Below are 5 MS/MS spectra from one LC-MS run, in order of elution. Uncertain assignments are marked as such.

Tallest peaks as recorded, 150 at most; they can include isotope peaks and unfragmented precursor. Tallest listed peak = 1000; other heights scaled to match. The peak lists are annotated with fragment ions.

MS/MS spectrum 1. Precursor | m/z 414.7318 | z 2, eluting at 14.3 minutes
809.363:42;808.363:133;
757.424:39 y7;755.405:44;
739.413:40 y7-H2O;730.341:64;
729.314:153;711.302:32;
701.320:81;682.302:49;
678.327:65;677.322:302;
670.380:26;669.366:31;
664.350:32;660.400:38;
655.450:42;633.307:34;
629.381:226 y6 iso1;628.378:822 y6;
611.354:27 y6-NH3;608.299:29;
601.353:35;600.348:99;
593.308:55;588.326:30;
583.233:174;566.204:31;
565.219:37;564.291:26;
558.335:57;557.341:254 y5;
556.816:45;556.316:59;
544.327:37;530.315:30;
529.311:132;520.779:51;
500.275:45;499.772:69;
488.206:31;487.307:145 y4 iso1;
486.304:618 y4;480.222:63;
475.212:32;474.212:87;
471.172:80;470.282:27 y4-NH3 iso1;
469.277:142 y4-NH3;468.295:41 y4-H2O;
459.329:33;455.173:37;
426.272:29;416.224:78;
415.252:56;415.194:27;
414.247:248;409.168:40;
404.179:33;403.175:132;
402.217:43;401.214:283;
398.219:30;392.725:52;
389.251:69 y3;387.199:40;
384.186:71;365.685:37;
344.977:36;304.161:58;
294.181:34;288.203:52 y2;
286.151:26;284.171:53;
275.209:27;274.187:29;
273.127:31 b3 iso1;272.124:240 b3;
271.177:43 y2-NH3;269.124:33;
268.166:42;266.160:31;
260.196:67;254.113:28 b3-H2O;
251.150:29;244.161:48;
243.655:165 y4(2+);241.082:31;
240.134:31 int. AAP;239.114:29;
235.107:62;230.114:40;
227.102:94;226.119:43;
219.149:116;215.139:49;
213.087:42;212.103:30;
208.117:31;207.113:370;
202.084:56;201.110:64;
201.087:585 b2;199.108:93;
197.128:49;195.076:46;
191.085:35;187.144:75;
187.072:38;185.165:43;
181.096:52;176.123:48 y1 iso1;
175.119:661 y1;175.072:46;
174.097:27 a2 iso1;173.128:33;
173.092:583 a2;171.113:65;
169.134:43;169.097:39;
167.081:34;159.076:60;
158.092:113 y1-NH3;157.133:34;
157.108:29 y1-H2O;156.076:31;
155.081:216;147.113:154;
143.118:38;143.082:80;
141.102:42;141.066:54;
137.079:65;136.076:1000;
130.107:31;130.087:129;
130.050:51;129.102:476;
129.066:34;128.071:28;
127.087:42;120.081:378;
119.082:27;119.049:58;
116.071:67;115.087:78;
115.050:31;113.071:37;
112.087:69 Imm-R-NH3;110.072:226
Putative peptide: AEAAPTLR [0.99]
Modifications: none
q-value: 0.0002
Neutral mass: 827.449 Da

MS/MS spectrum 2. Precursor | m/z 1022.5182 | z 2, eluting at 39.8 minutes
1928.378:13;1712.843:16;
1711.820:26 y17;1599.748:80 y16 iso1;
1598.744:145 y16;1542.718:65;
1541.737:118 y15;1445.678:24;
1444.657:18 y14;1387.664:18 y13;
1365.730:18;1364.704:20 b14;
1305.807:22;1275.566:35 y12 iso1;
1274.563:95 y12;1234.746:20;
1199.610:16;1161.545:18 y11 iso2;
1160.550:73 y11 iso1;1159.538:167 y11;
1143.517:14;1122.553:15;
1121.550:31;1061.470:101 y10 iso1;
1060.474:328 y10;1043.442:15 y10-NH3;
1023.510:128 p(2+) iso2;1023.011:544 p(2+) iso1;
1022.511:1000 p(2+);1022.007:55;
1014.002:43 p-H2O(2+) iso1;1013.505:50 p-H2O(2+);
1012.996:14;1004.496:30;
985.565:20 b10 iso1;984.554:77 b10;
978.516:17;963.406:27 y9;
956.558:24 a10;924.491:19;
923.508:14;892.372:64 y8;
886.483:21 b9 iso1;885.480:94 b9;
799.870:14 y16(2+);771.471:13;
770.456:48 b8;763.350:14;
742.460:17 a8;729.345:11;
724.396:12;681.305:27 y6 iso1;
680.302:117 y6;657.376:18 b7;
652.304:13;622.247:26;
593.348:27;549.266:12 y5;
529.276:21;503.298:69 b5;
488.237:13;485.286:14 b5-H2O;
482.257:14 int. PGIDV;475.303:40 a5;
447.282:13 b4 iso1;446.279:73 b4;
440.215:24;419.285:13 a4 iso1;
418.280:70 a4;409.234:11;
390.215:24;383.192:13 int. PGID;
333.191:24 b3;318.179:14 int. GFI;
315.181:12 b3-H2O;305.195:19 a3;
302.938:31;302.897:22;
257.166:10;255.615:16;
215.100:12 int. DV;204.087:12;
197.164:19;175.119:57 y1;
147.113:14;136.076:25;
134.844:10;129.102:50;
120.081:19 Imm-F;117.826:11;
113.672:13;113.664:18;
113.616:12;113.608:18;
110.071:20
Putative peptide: KGFIGPGIDVPAPDMSTGER [0.99]
Modifications: none
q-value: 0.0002
Neutral mass: 2043.022 Da

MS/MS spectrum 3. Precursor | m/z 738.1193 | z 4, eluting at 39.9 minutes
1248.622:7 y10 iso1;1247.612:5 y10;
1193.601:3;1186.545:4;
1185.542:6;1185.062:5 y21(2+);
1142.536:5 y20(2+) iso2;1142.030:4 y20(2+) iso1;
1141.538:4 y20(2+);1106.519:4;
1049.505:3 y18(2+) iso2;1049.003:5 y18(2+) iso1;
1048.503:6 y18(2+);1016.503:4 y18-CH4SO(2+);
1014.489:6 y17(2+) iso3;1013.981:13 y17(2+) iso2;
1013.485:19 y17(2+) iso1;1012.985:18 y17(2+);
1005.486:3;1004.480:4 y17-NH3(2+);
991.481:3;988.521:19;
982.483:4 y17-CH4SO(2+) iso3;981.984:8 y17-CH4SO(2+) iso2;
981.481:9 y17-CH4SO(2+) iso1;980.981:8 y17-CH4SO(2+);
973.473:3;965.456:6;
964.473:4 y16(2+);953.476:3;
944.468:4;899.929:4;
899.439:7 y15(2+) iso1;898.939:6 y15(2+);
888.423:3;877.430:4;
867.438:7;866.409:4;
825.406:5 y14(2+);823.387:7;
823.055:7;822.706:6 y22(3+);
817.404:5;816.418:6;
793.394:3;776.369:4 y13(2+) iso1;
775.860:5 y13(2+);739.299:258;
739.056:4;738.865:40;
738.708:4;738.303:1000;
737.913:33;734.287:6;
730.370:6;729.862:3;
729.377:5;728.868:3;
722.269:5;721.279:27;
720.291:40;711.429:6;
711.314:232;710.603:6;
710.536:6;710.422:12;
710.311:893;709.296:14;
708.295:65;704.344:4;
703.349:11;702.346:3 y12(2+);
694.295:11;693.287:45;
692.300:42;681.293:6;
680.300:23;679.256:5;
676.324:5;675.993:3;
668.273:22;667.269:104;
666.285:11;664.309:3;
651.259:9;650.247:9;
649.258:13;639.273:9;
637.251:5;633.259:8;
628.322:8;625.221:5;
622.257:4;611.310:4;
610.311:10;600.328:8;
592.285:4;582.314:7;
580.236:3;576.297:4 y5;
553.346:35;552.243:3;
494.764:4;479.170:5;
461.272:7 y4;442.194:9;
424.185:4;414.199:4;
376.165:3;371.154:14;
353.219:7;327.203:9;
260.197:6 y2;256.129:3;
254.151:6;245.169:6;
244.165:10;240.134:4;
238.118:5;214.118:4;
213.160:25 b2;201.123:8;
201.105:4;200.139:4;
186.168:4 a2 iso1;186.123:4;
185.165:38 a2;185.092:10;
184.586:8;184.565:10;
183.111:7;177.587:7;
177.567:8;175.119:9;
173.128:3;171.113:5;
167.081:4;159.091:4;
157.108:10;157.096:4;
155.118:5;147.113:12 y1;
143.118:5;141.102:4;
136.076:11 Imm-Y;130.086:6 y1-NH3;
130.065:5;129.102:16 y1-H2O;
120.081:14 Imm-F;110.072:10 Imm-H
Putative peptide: VIISAPSADAPMFVM(+15.99)GVNHEKYDNSLK [0.30]; VIISAPSADAPM(+15.99)FVMGVNHEKYDNSLK [0.25]
Neutral mass: 2948.448 Da

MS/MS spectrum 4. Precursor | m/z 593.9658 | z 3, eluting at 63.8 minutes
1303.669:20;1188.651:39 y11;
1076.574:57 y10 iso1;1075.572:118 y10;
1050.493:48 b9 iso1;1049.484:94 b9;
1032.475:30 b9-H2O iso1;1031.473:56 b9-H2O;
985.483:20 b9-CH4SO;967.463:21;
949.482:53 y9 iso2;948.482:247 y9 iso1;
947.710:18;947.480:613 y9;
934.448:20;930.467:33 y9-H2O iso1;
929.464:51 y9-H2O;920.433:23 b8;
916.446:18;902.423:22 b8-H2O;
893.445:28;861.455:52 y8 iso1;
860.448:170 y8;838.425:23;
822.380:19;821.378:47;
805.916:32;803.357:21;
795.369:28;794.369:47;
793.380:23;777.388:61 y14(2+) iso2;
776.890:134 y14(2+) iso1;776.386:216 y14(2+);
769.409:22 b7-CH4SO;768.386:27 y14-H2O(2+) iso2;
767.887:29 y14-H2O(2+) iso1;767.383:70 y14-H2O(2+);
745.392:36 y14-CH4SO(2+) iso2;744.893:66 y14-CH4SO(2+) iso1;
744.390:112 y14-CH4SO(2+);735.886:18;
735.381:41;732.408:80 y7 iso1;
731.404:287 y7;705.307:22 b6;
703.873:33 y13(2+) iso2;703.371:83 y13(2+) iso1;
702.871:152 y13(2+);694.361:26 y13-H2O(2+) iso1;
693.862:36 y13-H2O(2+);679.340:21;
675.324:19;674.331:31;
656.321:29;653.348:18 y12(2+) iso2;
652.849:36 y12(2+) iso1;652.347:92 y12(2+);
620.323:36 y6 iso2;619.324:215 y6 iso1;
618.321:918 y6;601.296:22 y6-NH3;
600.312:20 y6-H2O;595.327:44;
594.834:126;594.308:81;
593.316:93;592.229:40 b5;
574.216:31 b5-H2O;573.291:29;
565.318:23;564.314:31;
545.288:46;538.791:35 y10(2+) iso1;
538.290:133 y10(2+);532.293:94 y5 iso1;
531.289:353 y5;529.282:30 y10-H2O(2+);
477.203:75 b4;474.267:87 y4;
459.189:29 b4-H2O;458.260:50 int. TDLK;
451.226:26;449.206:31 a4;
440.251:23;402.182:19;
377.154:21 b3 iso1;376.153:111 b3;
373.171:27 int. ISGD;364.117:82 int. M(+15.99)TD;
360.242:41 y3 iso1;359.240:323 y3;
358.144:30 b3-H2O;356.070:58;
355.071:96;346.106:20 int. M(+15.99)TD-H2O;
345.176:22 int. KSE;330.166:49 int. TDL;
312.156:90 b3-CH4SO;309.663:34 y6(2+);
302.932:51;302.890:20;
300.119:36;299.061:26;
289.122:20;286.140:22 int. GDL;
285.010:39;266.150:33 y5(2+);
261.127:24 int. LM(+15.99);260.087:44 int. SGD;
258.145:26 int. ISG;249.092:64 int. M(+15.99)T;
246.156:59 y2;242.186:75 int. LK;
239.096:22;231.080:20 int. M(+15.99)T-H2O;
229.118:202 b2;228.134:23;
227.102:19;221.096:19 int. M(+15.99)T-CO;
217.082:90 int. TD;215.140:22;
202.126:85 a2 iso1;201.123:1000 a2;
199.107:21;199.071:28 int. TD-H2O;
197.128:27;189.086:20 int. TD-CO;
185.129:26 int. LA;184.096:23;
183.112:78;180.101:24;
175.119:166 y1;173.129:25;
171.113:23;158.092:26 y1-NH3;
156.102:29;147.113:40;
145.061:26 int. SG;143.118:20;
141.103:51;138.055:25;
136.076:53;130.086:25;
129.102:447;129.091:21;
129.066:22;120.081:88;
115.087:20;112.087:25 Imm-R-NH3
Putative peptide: DLM(+15.99)TDLKSEISGDLAR [0.99]
Modifications: oxidation on M3
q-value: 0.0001
Neutral mass: 1778.876 Da

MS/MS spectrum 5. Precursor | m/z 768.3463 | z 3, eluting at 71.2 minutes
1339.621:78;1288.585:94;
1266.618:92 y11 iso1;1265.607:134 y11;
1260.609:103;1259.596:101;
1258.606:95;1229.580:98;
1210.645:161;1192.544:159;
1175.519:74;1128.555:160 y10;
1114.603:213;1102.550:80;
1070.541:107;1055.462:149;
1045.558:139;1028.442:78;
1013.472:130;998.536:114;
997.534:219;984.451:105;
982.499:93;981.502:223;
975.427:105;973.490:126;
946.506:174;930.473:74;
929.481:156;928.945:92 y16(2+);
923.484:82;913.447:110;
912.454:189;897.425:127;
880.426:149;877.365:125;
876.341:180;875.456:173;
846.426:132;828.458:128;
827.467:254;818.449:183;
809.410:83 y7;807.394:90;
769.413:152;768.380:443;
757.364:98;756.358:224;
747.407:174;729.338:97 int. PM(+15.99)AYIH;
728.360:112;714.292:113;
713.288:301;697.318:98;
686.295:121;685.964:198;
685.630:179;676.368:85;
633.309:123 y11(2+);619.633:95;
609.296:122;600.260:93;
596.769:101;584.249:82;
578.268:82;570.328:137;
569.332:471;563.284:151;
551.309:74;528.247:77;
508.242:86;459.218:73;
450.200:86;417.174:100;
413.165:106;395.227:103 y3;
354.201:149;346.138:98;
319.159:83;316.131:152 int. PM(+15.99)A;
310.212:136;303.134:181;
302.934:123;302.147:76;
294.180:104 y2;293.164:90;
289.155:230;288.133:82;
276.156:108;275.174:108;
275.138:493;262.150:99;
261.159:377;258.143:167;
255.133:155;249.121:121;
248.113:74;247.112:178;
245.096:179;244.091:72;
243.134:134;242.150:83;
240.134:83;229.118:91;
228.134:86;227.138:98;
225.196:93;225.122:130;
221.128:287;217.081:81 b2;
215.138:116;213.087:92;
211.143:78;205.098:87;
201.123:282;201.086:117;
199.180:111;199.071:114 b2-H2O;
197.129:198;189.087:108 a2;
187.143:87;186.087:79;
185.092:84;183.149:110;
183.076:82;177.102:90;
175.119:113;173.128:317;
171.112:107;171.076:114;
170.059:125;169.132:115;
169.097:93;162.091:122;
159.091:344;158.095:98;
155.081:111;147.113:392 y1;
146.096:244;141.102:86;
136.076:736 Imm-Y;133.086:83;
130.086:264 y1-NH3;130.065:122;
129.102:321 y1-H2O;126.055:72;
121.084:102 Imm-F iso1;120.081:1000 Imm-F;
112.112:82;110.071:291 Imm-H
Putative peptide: ESDDPM(+15.99)AYIHFTAEGEVTFK [0.90]
Modifications: oxidation on M6
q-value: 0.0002
Neutral mass: 2302.017 Da

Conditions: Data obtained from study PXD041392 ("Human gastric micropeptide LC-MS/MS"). Source species: Homo sapiens. Sample conditions: extract: 3-10 kDa ultrafiltration fraction. Protein cleavage by trypsin. Recorded with HCD fragmentation (instrument: Orbitrap Fusion Lumos).